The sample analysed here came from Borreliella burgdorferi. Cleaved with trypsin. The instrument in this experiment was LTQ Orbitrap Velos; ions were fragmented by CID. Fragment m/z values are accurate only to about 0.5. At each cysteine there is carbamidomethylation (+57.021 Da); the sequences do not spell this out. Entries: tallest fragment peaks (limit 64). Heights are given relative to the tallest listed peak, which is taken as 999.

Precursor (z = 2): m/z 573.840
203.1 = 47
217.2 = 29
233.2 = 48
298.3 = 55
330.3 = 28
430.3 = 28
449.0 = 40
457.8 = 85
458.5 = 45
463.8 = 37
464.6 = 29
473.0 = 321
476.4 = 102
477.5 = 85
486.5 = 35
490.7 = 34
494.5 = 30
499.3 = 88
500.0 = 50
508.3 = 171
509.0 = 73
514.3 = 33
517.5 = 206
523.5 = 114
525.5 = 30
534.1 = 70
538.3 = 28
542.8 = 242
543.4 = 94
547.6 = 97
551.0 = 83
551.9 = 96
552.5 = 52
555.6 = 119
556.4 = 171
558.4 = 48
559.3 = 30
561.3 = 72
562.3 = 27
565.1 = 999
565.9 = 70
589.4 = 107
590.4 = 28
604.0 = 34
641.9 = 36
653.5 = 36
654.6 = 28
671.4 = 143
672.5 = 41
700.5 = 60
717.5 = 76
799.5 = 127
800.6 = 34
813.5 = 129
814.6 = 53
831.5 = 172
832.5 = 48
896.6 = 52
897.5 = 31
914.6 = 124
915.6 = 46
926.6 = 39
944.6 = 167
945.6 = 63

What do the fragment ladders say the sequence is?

The 2+ precursor ion, m/z 573.840, has neutral mass 1145.665 Da.

Start at 19.018 (water plus a proton) and follow the y series from the C-terminus:
y2 233.2: +214.2 = a gap that fits D + V, or L/I + T (order open)
y4 476.4: +243.2 = a gap that fits D + K/Q, or E + N, or G + W, or R + S (order open)
y5 589.4: +113.0 = L/I
y6 717.5: +128.1 = K/Q
y7 831.5: +114.0 = N
y8 944.6: +113.1 = L/I
From the final y ion to the full peptide (MH+): 202.1 = a gap that fits A + M, or D + S, or T + T (order open)

Take a proton (1.007) as the start and read the b series from the N-terminus:
b2 203.1: +202.1 = a gap that fits A + M, or D + S, or T + T (order open)
b4 430.3: +227.2 = a gap that fits A + R, or K/Q + V, or L/I + N (order open)
b5 558.4: +128.1 = K/Q
b6 671.4: +113.0 = L/I
b7 799.5: +128.1 = K/Q
b8 914.6: +115.1 = D
Final b -> MH+ less water: 214.1 = a gap that fits D + V, or L/I + T (order open)

Combined: <202.1>LN(K/Q)L(K/Q)D<214.2>. These steps give only the mass of each gap. L = Leu or Ile.

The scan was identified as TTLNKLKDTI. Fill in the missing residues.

Gap 202.1 -> TT (202.095)
Gap 214.2 -> TI (214.132)
Its calculated mass is 1145.666 Da, and the precursor gives 1145.665.

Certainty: 0.99
Ion assignments:
203.1: b2+
233.2: y2+
298.3: b3-H2O+
430.3: b4+
457.8: b8++
473.0: y8++
476.4: y4+
508.3: b9++
523.5: y9++
558.4: b5+
565.1: precursor-H2O++
589.4: y5+
590.4: y5+ isotope
653.5: b6-H2O+
671.4: b6+
672.5: b6+ isotope
700.5: y6-NH3+
717.5: y6+
799.5: b7+
800.6: b7+ isotope
813.5: y7-H2O+
831.5: y7+
832.5: y7+ isotope
896.6: b8-H2O+
914.6: b8+
915.6: b8+ isotope
926.6: y8-H2O+
944.6: y8+
945.6: y8+ isotope